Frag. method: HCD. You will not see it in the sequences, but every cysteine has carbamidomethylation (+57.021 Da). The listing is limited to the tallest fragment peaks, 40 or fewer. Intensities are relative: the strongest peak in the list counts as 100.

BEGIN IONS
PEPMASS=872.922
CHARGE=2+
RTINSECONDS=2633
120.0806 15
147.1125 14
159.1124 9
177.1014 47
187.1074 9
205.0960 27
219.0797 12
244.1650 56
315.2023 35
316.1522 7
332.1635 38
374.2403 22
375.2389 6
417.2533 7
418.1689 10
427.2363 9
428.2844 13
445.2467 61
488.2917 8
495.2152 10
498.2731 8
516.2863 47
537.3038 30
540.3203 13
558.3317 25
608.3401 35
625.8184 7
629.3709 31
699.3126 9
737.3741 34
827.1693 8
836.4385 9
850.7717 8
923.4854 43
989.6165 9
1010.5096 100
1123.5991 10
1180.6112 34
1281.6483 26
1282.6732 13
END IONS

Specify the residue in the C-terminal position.
Lysine (K)

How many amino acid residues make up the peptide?
A total of 17 residues.

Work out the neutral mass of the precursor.
Multiplying (m/z − 1.00728) by 2 gives a neutral mass of 1743.829 Da.

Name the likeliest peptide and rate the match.
1. GFDGSTGLSSVEAYNIK: high

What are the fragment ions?
- y1 +K, 147.11
- y3 +NI, 374.24
- y4 +Y, 537.30
- y5 +A, 608.34
- y6 +E, 737.37
- y7 +V, 836.44
- y8 +S, 923.49
- y9 +S, 1010.51
- y10 +L, 1123.60
- y11 +G, 1180.61
- y12 +T, 1281.65
- b2 +GF, 205.10
- a2, 177.10
- internal-SV-CO, 159.11
- internal-SV, 187.11
- immonium F, 120.08

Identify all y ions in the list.
y1, y3, y4, y5, y6, y7, y8, y9, y10, y11 and y12.